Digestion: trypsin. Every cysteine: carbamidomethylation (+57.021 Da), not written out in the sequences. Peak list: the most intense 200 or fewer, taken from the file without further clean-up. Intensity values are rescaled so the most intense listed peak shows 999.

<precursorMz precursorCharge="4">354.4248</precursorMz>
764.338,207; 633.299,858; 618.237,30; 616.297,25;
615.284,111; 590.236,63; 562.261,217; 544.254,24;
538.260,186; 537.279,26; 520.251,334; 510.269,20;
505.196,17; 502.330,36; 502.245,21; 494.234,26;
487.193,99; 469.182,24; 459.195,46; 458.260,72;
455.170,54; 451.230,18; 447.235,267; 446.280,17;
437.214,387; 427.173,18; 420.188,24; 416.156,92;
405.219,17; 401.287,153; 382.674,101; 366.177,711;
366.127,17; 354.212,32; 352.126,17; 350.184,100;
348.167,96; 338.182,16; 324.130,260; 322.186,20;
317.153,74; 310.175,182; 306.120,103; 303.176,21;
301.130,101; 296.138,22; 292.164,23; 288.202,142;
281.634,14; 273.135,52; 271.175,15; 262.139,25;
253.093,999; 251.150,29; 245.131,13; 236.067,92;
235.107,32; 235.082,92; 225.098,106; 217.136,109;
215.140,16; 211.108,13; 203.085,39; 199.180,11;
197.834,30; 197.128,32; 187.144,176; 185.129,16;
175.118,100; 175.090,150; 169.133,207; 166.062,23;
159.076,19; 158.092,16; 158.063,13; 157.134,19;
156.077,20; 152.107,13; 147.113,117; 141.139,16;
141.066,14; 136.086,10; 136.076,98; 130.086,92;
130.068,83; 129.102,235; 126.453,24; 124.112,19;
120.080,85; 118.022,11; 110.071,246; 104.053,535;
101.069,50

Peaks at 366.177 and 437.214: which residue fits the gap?
gap=71.037; residue=alanine (A); residue mass=71.037

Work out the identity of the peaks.
104.053 immonium M, 110.071 immonium H, 129.102 y1-18, 130.086 y1-17, 136.076 immonium Y, 147.113 y1, 157.134 int(LA-28), 175.090 int(MA-28), 185.129 int(LA), 187.144 int(TI-28), 197.128 int(TI-18), 203.085 int(MA), 215.140 int(TI), 217.136 int(IM-28), 225.098 a2, 235.082 b2-18, 245.131 int(IM), 251.150 int(HL), 253.093 b2, 273.135 int(HY-28), 281.634 y4^2, 292.164 y2-18, 301.130 int(HY), 310.175 y2, 317.153 y5^2, 322.186 int(HLA), 324.130 int(ADH), 338.182 a3, 348.167 b3-18, 366.177 b3, 382.674 y6^2, 416.156 int(DHY), 437.214 b4, 447.235 y3, 455.170 int(MADH), 487.193 int(ADHY), 510.269 a5, 520.251 b5-18, 538.260 b5, 544.254 y4-18, 562.261 y4, 615.284 y5-18, 633.299 y5, 764.338 y6

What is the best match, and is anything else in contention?
DHLATIMADHYK - 0.99

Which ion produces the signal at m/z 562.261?
m/z: 562.261 | Ion: y4 | Description: the last 4 residues (DHYK), charge 1+

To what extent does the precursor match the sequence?
By calculation the m/z is 354.4250, which means an error of -0.7 ppm.